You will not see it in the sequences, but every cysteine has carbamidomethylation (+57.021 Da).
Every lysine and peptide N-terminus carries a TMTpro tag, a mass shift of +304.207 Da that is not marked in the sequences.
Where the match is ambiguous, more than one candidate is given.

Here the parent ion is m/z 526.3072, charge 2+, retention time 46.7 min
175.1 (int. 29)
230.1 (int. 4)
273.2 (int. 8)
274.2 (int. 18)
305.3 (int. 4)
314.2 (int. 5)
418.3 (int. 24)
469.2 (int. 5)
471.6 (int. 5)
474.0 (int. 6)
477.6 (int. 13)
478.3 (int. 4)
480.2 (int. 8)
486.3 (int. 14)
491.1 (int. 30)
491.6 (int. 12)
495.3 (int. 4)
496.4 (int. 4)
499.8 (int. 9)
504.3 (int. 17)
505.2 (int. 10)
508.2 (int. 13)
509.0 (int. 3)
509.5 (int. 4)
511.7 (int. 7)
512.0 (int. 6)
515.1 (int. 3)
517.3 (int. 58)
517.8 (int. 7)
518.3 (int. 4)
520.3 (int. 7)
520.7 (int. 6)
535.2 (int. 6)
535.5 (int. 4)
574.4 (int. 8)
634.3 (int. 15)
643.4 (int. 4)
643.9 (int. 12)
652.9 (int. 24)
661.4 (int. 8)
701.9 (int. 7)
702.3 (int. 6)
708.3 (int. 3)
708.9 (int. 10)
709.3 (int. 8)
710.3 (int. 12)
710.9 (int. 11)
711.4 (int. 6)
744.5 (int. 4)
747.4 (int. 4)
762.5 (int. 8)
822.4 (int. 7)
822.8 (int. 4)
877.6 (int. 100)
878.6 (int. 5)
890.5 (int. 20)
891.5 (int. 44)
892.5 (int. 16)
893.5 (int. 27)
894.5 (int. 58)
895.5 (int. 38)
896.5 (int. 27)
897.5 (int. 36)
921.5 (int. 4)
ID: LVGSTDR
Estimated confidence: firm
Elemental formula: C38[13C]7H79N11[15N]2O15
Monoisotopic mass: 1050.5994 Da
Error: +0.4 ppm
Matched intensity: 25%
Backbone bonds with an ion: 6 of 6
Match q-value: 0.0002
Protein match: Putative DNA-binding protein (KY5_5984c, A0A291QHC9)
Residues: 330-336
Protein's organism: Streptomyces formicae
Residues the ladder does not order: none
Interpreted peaks:
* 175.1 = y1
* 273.2 = y2-NH3
* 418.3 = b1
* 478.3 = y4
* 535.2 = y5
* 574.4 = b3
* 634.3 = y6
* 643.4 = b4-H2O
* 661.4 = b4
* 744.5 = b5-H2O
* 762.5 = b5
* 877.6 = b6
* 878.6 = b6 13C

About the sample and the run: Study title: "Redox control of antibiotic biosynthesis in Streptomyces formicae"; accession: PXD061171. Sample origin: Streptomyces formicae. Recorded for this sample: material: whole-cell biomass; medium: SFM agar; time: 5 days growth. The digest was prepared with trypsin. For these measurements the instrument was Orbitrap Eclipse and fragmentation was done by CID. Fragment tolerance: 0.5 m/z.